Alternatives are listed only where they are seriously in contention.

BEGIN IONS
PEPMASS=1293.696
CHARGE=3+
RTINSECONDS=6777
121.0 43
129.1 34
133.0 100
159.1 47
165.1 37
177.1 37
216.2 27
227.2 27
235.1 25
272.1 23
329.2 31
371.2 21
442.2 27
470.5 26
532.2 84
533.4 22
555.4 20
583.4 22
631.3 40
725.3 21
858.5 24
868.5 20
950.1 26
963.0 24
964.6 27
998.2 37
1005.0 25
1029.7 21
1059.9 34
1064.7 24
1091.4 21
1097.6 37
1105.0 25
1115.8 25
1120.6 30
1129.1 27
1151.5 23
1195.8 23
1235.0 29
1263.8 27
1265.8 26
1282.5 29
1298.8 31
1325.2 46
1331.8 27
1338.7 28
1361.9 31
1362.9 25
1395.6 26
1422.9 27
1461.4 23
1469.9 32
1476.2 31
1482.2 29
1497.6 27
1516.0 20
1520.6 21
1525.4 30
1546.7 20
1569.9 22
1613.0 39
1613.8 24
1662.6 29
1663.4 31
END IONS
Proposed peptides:
#1 LISQIVSSITASLRFDGALNVDLTEFQTNLVPYPR with an M+1 precursor: speculative
Observed mass: 3878.066 Da (M+1 peak)
Annotated peaks:
b2 227.2
y2 272.1
b7^2 371.2
b4 442.2
y4 532.2
y4 isotope 533.4
b5 555.4
y5 631.3
y7 858.5
b22^2 1151.5
b14 1469.9
y29^2 1613.0
y30^2 1662.6

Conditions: The digestion used trypsin. Note that the data were acquired on Orbitrap Fusion with HCD fragmentation. MS2 resolution: low (0.5 m/z tolerance).